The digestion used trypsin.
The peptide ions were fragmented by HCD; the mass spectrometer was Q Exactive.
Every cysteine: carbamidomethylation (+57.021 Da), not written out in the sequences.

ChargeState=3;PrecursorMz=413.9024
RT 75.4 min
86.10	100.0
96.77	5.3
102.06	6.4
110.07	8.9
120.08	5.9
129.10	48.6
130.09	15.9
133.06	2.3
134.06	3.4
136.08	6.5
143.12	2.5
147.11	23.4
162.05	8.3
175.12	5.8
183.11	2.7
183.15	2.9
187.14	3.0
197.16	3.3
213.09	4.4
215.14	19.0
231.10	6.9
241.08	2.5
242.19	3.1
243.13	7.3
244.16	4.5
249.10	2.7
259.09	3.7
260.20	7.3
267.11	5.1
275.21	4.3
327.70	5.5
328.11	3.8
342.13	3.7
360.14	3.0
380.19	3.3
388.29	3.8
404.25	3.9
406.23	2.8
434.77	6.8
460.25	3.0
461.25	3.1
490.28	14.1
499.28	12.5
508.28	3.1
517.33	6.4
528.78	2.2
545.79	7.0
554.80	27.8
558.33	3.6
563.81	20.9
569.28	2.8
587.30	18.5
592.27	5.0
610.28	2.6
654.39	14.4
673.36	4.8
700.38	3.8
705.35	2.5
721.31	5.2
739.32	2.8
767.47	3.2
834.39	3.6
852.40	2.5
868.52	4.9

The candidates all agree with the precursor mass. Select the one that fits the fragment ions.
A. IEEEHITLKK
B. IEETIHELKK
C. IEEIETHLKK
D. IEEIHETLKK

Option: B; peptide: IEETIHELKK.

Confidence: 99%
Peak annotations:
Imm-L/I 86.10
y1-H2O 129.10
y9-H2O²⁺ 554.80
y1 147.11
y9²⁺ 563.81
a2 215.14
y1-NH3 130.09
y5 654.39
y8-H2O²⁺ 490.28
y8²⁺ 499.28
Imm-H 110.07
b2 243.13
int. ET 231.10
y7²⁺ 434.77
Imm-E 102.06
y4 517.33
y5²⁺ 327.70
int. HE 267.11
y7 868.52
int. ET-H2O 213.09
y2 275.21
y3 388.29
int. EE 259.09
int. EET-H2O 342.13
b7-H2O 834.39
int. IHE 380.19
y6 767.47
int. LK 242.19
int. HELK 508.28
int. EET 360.14
int. HE-H2O 249.10
int. EE-H2O 241.08
b7 852.40
b6-H2O 705.35